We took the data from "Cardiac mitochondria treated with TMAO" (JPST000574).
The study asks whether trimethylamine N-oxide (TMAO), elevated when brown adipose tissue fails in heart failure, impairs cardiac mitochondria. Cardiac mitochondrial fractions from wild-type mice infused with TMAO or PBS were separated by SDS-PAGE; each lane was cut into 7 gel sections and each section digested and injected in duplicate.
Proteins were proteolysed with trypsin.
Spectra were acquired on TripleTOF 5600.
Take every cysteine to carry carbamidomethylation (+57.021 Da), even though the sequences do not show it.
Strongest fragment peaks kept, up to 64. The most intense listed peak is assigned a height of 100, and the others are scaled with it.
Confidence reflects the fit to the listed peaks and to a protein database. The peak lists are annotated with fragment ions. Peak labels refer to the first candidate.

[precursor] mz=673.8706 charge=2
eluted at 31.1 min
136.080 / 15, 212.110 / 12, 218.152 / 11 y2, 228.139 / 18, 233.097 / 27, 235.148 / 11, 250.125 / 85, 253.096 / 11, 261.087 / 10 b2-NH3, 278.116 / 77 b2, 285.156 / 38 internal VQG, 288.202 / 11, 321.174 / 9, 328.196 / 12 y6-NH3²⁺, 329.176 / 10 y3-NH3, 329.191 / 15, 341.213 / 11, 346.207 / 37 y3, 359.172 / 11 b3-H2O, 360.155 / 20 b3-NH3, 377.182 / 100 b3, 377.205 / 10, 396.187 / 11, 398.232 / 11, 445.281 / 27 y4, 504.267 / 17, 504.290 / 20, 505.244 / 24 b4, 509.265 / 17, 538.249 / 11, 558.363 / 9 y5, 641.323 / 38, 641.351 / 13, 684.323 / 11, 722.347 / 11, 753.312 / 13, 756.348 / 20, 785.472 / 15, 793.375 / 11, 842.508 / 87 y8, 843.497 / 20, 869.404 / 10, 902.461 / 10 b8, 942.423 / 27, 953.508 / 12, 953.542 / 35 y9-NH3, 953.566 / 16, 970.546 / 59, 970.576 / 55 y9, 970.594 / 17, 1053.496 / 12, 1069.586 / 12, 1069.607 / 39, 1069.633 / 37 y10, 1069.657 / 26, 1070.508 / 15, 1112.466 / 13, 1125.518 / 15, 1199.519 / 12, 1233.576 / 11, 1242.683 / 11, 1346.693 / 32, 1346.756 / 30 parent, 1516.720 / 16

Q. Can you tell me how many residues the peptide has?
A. 12 amino acid residues.

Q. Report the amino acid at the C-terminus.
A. Lysine, symbol K.

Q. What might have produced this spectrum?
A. NYVQGINLVQAK
Estimated confidence: confident

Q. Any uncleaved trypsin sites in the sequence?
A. No.

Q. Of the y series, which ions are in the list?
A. y2, y3, y4, y5, y8, y9 and y10.